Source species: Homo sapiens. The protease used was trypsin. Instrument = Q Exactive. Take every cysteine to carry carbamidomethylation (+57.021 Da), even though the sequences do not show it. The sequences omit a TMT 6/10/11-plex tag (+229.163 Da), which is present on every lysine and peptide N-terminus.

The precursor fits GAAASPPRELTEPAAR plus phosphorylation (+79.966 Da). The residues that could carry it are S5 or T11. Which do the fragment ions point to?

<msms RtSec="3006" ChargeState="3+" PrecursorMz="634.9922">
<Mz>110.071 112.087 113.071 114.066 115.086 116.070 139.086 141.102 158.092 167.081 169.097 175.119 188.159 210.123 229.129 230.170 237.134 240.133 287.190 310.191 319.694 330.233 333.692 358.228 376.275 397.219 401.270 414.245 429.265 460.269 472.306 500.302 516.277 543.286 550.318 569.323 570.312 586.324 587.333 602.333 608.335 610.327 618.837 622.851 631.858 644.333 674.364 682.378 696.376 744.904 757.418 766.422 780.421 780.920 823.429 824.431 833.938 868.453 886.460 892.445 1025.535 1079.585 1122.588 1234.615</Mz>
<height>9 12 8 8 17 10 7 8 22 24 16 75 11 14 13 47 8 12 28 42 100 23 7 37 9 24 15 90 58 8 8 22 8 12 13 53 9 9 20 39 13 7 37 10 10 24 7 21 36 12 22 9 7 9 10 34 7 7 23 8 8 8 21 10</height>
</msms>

It sits on S5: GAAAS(ph)PPRELTEPAAR. S5 accounts for y_11++ at 618.837, y_6+ at 644.333 and y_8+ at 886.460, which T11 cannot do.

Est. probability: 99%
Peak assignments:
175.119 y_1+ +R
414.245 y_4+ +PAA
543.286 y_5+ +E
644.333 y_6+ +T
757.418 y_7+ +L
886.460 y_8+ +E
570.312 y_10++ +PR
618.837 y_11++ +P
287.190 b_1+ +G
358.228 b_2+ +A
429.265 b_3+ +A
500.302 b_4+ +A
158.092 y_1-NH3+
229.129 y_2-NH3+
397.219 y_4-NH3+
868.453 y_8-H2O+
1025.535 y_9-NH3+
1122.588 y_10-NH3+
610.327 y_11-NH3++
569.323 b_5-H3PO4+
460.269 b_8-H3PO4++
631.858 b_11-H3PO4++
696.376 b_12-H3PO4++
744.904 b_13-H3PO4++
780.421 b_14-H3PO4++
330.233 a_2+
401.270 a_3+
472.306 a_4+
602.333 precursor-H3PO4+++
141.102 internal PA-CO
169.097 internal PA
240.133 internal PAA
112.087 immonium R-NH3
230.170 intact tag
780.920 b_14-H3PO4++ 13C